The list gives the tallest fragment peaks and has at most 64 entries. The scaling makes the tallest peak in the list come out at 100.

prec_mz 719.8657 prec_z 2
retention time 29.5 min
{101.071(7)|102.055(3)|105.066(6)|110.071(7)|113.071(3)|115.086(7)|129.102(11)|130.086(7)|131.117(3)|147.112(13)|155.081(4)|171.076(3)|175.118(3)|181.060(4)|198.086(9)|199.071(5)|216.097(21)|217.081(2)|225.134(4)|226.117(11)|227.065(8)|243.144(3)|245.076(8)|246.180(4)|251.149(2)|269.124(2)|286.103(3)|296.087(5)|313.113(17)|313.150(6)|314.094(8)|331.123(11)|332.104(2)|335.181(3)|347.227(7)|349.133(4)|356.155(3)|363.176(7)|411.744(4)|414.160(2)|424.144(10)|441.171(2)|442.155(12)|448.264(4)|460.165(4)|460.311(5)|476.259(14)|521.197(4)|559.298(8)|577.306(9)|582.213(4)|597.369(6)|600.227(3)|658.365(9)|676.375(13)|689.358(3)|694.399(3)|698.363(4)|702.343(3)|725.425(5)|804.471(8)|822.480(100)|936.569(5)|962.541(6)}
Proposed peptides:
  EDSQR[Deamidated]PGAHLTVK [0.99]
Molecular formula: C60H99N19O22 | Precursor error: -3.0 ppm | Explained intensity: 71% | Cleavages seen: 10 of 12
Marked peaks:
{101.071(7) imm. Q|102.055(3) a1|105.066(6) none|110.071(7) imm. H|113.071(3) none|115.086(7) none|129.102(11) y1-H2O|130.086(7) y1-NH3|131.117(3) none|147.112(13) y1|155.081(4) PG internal|171.076(3) none|175.118(3) none|181.060(4) none|198.086(9) SQ-H2O internal|199.071(5) none|216.097(21) SQ internal|217.081(2) a2|225.134(4) none|226.117(11) PGA internal|227.065(8) b2-H2O|243.144(3) none|245.076(8) b2|246.180(4) y2|251.149(2) HL internal|269.124(2) none|286.103(3) none|296.087(5) none|313.113(17) DSQ-H2O internal|313.150(6) none|314.094(8) b3-H2O|331.123(11) DSQ internal|332.104(2) b3|335.181(3) none|347.227(7) y3|349.133(4) none|356.155(3) none|363.176(7) PGAH internal|411.744(4) y8++|414.160(2) none|424.144(10) none|441.171(2) none|442.155(12) b4-H2O|448.264(4) none|460.165(4) b4|460.311(5) y4|476.259(14) PGAHL internal|521.197(4) none|559.298(8) none|577.306(9) PGAHLT internal|582.213(4) none|597.369(6) y5|600.227(3) b5-NH3|658.365(9) none|676.375(13) none|689.358(3) none|694.399(3) none|698.363(4) none|702.343(3) none|725.425(5) y7|804.471(8) y8-H2O|822.480(100) y8|936.569(5) none|962.541(6) y9-NH3}

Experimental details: The biological source of the sample is Homo sapiens. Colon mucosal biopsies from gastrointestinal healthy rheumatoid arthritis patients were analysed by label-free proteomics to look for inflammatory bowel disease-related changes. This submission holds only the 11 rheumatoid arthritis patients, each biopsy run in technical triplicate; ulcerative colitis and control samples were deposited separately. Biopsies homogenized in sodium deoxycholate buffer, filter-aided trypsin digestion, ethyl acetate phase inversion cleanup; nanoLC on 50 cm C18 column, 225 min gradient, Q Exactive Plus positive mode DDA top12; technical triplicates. Sample conditions: material: colon mucosa biopsy; clinical group: rheumatoid arthritis, gastrointestinal healthy; method: label-free LC-MS/MS, Q Exactive Plus, positive DDA. Digestion was done with trypsin. Dissociation method: HCD.